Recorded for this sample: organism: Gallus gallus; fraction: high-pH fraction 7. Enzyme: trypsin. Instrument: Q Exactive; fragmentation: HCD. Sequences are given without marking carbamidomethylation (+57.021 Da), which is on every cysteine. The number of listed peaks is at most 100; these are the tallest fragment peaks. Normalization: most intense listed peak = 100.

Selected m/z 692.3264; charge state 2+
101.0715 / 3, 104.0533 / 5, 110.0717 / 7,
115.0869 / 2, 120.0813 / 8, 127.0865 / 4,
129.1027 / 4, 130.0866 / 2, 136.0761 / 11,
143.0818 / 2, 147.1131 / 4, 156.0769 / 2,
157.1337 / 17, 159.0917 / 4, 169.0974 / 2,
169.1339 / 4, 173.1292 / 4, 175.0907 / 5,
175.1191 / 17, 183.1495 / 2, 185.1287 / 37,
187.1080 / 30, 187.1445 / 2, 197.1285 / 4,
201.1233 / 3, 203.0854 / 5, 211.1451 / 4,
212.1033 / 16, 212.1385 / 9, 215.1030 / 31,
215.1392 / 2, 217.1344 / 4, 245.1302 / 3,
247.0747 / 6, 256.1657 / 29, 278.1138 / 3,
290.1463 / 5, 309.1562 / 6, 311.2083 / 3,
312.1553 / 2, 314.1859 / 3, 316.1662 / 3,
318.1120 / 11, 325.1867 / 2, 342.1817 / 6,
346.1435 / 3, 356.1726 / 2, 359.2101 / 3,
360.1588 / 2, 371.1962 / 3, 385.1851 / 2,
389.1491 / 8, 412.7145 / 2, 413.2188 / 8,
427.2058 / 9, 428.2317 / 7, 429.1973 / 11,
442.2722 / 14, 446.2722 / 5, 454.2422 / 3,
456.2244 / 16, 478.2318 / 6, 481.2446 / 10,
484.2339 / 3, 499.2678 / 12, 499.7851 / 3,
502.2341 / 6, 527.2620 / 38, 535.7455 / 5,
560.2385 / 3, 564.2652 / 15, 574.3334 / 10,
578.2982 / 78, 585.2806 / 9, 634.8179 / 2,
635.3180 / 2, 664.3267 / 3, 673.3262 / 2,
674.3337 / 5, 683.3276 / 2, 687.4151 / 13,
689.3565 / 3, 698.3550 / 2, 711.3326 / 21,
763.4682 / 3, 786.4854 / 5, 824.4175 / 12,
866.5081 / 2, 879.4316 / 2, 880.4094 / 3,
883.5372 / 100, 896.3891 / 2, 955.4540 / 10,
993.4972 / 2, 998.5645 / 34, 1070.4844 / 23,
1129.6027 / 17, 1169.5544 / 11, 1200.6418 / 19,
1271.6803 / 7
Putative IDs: {"DVVDMLFHHDR": "confident"}
Modified residues: none
Chemical formula: C60H90N18O18S
Bonds covered: 10 of 10
Observed mass: 1382.638 Da
Order taken from the database: none
Peak assignments: y1 at 175.1191, y2 at 290.1463, y3 at 427.2058, y4 at 564.2652, y5 at 711.3326, y5++ at 356.1726, y6 at 824.4175, y6++ at 412.7145, y7 at 955.4540, y7++ at 478.2318, y8 at 1070.4844, y8++ at 535.7455, y9 at 1169.5544, y9++ at 585.2806, y10++ at 634.8179, b2 at 215.1030, b4 at 429.1973, b5 at 560.2385, b6 at 673.3262, a2 at 187.1080, p-H2O++ at 683.3276, VDM internal at 346.1435, DML internal at 360.1588, immonium M at 104.0533, immonium H at 110.0717, immonium F at 120.0813, y10++ iso1 at 635.3180
Probably mixed in: IAAMDPVIQSALR (2+), giving b2 at 185.1287, b3 at 256.1657, y4 at 446.2722, b5 at 502.2341, y5 at 574.3334, y6 at 687.4151, b7 at 698.3550, y7 at 786.4854, y8 at 883.5372, y9 at 998.5645, y10 at 1129.6027, y11 at 1200.6418, y12 at 1271.6803